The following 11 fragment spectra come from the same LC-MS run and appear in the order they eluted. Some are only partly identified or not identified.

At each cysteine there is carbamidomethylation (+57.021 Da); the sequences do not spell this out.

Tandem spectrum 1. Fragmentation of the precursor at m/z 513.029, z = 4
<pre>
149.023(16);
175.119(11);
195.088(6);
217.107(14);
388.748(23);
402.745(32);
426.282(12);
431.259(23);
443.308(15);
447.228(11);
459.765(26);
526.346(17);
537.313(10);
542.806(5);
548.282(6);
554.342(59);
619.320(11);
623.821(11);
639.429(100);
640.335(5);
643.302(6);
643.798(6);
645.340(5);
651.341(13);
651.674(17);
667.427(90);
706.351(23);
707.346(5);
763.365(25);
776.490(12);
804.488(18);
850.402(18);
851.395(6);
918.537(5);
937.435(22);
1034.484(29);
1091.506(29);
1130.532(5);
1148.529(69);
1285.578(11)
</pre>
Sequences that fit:
1) GRIGVAIHNLAT[+79.9663]GARIGHR 90%
Share of listed intensity explained: 50%; Residues whose order the peaks leave open: G1-A6, L10-A14, R15-H18
Identified fragments:
y(1)	175.119
b(8) 2+	402.745
internal RIGV	426.282
b(9) 2+	459.765
a(6)	526.346
b(6)-NH3	537.313
b(6)	554.342
a(7)	639.429
b(7)	667.427
b(14) 2+	706.351
a(8)	776.490
b(8)	804.488
b(9)	918.537

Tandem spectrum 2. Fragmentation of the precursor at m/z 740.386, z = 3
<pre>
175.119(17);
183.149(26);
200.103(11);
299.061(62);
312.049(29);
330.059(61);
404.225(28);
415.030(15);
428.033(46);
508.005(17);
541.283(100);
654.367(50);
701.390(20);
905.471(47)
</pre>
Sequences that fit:
1) KVVLEGDEETTINHIHATGR 90%
Share of listed intensity explained: 46%; Residues whose order the peaks leave open: K1-I12, N13-H14, A17-G19
Identified fragments:
y(1)	175.119
y(4)	404.225
y(5)	541.283
y(6)	654.367
y(8)	905.471

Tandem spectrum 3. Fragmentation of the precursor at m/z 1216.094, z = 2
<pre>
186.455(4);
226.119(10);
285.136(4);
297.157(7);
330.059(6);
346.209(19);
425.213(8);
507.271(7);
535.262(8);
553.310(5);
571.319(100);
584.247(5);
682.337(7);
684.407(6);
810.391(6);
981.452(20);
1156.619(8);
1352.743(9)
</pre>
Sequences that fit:
1) S[+79.9663]QTVHFQGNPVSVQGTIPQAGAK 55%
2) SQT[+79.9663]VHFQGNPVSVQGTIPQAGAK 35%
The site of the modification is ambiguous.
Identified fragments for the first candidate:
internal PQ	226.119
internal HF	285.136
internal PQA	297.157
y(4)	346.209
internal PQAGA	425.213
b(5)-H3PO4	535.262
y(6)	571.319
b(6)-H3PO4	682.337
y(7)	684.407
b(7)-H3PO4	810.391
b(9)-H3PO4	981.452
y(12)	1156.619
y(14)	1352.743

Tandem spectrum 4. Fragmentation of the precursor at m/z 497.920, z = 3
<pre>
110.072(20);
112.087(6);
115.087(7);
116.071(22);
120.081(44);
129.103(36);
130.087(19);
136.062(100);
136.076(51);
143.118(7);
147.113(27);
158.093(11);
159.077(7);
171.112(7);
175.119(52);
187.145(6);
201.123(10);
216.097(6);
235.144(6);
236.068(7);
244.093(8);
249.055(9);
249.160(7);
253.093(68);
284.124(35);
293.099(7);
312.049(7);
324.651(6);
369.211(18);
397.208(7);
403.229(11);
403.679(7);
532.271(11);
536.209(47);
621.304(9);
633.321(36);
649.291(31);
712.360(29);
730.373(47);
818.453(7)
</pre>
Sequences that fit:
1) DHPADILPTELDR 99%
Share of listed intensity explained: 48%; Residues whose order the peaks leave open: D1-H2, P3-D5, L11-D12
Identified fragments:
imm H	110.072
imm R-NH3	112.087
y(1)-NH3	158.093
y(1)	175.119
b(2)	253.093
internal PAD	284.124
internal PADI	397.208
y(3)	403.229
y(4)	532.271
b(5)	536.209
y(5)	633.321
b(6)	649.291
y(6)-H2O	712.360
y(6)	730.373

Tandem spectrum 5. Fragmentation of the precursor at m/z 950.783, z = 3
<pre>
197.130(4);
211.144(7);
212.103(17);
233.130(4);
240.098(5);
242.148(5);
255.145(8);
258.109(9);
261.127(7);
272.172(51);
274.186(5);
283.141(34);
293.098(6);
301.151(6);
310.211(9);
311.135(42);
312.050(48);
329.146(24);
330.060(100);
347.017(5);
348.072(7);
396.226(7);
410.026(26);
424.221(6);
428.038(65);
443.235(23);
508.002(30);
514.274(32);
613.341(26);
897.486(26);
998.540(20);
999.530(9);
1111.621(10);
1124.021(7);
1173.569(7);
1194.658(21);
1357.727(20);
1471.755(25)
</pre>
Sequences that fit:
1) EAGAIVCDFTGGHNYM[+15.9949]LTGNIVAGNPR 90%
Share of listed intensity explained: 44%; Residues whose order the peaks leave open: E1-G3, I5-M16, G19-I21, G24-N25, P26-R27
Identified fragments:
b(3)-H2O	240.098
internal GAI	242.148
y(2)-NH3	255.145
b(3)	258.109
y(2)	272.172
a(4)	301.151
b(4)-H2O	311.135
b(4)	329.146
b(5)-H2O	424.221
y(4)	443.235
y(5)	514.274
y(6)	613.341
y(9)	897.486
y(10)	998.540
y(11)	1111.621
y(12)-CH4SO	1194.658
y(13)-CH4SO	1357.727

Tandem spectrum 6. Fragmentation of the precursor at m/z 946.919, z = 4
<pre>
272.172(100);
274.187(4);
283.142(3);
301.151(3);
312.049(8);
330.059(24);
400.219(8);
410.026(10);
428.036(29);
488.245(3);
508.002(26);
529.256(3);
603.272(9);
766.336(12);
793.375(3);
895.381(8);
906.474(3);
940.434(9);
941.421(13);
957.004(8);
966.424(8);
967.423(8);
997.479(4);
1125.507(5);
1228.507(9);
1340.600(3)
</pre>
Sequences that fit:
1) DGKVETYFVALDETGHVM[+15.9949]NSGYQTCAEYDTDPR 90%
Share of listed intensity explained: 56%; Residues whose order the peaks leave open: D1-K3, T6-Y7, V9-C25, T30-D31, P32-R33
Identified fragments:
y(2)	272.172
b(3)-H2O	283.142
b(3)	301.151
b(4)	400.219
y(4)	488.245
b(5)	529.256
y(5)	603.272
y(6)	766.336
b(7)	793.375
y(7)	895.381
b(8)	940.434
y(8)	966.424
y(8) isotope	967.423
b(21)-NH3 2+	1125.507

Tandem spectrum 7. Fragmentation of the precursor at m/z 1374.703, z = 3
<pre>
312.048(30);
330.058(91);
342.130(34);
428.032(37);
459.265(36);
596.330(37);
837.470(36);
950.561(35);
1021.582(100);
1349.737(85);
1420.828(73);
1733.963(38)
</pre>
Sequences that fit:
1) QAADTPQIQQLQQQVEQNPEDAQLASQLALQLHQVGR 60%
2) anything else 40%
Identified fragments:
internal PED	342.130
y(4)	459.265
y(5)	596.330
y(7)	837.470
y(8)	950.561
y(9)	1021.582
y(13)	1420.828

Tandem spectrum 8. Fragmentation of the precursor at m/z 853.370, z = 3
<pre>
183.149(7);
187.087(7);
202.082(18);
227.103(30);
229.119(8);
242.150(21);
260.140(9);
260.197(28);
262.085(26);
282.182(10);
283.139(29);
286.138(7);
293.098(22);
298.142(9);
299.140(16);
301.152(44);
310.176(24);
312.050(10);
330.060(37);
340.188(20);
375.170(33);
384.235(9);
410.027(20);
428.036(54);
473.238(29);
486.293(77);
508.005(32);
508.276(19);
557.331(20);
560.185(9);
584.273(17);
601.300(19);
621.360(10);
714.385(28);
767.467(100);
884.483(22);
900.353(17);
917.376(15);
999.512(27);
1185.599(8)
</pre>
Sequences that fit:
1) M[+15.9949]NIDTDTQWAT[+79.9663]WDGILQYYK 65%
2) M[+15.9949]NIDTDT[+79.9663]QWATWDGILQYYK 15%
3) M[+15.9949]NIDT[+79.9663]DTQWATWDGILQYYK 10%
The site of the modification is ambiguous.
Identified fragments for the first candidate:
b(2)	262.085
internal DGI	286.138
y(4) 2+	301.152
y(2)	310.176
b(3)	375.170
y(3)	473.238
y(4)-NH3	584.273
y(4)	601.300
y(5)	714.385
y(7)	884.483
b(8)-H2O	917.376
y(8)	999.512
y(9)	1185.599

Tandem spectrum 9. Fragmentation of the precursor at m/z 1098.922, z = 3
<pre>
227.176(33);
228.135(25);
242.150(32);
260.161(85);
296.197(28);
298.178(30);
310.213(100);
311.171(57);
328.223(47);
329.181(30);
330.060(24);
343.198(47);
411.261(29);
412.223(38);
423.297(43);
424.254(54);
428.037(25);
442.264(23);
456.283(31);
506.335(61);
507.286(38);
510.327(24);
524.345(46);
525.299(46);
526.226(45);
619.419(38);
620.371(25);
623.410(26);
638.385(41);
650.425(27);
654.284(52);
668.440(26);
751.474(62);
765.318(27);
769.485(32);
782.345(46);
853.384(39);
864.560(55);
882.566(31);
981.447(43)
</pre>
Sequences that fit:
1) LLTLQVTLPADNQQQAQTEAESIINTLTIQ 60%
2) anything else 40%
Identified fragments:
b(2)	227.176
y(2)-H2O	242.150
y(2)	260.161
b(3)-H2O	310.213
internal QVT-H2O	311.171
b(3)	328.223
internal QVT	329.181
y(3)-H2O	343.198
internal VTLP	411.261
b(4)-H2O	423.297
internal TLQV	442.264
y(4)-H2O	456.283
internal PADNQ	526.226
b(6)-H2O	650.425
internal PADNQQ	654.284
b(6)	668.440
b(7)-H2O	751.474
b(7)	769.485
b(8)-H2O	864.560
b(8)	882.566

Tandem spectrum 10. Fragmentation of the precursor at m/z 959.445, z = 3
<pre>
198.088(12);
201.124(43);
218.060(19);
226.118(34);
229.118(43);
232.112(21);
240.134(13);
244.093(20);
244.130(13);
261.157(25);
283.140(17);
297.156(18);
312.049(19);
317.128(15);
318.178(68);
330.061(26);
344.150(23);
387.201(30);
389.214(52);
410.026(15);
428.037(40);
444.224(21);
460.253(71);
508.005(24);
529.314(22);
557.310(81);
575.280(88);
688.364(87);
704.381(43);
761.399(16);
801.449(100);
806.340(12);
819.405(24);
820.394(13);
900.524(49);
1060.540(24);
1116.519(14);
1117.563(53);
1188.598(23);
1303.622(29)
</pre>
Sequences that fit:
1) GLFGS[+79.9663]IFGGNDSIDLDAGCVLLDAAGNK 65%
2) GLFGSIFGGNDS[+79.9663]IDLDAGCVLLDAAGNK 30%
The site of the modification is ambiguous.
Identified fragments for the first candidate:
internal SI	201.124
internal GC	218.060
internal ID	229.118
internal DAG	244.093
y(2)-NH3	244.130
y(2)	261.157
internal GCV	317.128
b(3)	318.178
y(4)	389.214
b(5)-H3PO4	444.224
y(5)	460.253
b(6)-H3PO4	557.310
y(6)	575.280
y(7)	688.364
b(7)-H3PO4	704.381
b(8)-H3PO4	761.399
y(8)	801.449
y(9)	900.524
y(10)	1060.540
y(11)	1117.563
y(12)	1188.598
y(13)	1303.622

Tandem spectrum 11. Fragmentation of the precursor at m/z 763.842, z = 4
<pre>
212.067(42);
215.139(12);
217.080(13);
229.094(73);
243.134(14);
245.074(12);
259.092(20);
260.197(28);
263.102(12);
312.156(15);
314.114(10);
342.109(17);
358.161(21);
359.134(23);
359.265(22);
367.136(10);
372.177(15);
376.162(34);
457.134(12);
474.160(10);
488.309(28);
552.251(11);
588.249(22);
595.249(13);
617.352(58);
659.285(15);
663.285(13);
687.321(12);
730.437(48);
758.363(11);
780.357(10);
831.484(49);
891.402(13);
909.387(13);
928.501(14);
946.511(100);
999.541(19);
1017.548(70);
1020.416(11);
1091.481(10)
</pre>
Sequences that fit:
1) NNFDENAEDIHNDVS[+79.9663]QLADTLEEVLK 90%
Share of listed intensity explained: 77%; Residues whose order the peaks leave open: D4-L17, L25-K26
Identified fragments:
b(2)-NH3	212.067
internal TL	215.139
internal DT	217.080
b(2)	229.094
internal LE	243.134
internal EE	259.092
y(2)	260.197
internal FD	263.102
internal EDI	358.161
b(3)-NH3	359.134
y(3)	359.265
internal HND	367.136
internal LEE	372.177
b(3)	376.162
b(4)-NH3	474.160
y(4)	488.309
y(5)	617.352
y(6)	730.437
y(7)	831.484
y(8)-H2O	928.501
y(8)	946.511
y(9)-H2O	999.541
y(9)	1017.548

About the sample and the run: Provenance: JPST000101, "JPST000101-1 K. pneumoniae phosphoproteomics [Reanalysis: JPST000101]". Source organism: Klebsiella pneumoniae. Sample conditions: extract: phosphopeptide enrichment. The protease used was trypsin. Acquired on TripleTOF 5600.